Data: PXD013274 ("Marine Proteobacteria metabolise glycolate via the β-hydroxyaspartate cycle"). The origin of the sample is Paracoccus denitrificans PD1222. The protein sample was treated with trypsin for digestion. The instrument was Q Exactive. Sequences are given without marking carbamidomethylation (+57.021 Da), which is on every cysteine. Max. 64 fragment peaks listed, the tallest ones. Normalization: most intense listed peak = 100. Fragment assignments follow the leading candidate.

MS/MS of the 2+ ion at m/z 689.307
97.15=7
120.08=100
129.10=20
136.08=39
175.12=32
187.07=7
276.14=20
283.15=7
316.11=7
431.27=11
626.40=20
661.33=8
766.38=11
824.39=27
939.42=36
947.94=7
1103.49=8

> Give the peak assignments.
175.12 (y1 +R), 431.27 (y4 +AGK), 661.33 (y6 +DD), 824.39 (y7 +Y), 939.42 (y8 +D), 276.14 (b3 +AGF), 187.07 (int(DA)), 120.08 (imm F), 136.08 (imm Y)

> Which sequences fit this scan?
AGFYDYDDAGKR (confidence 0.99)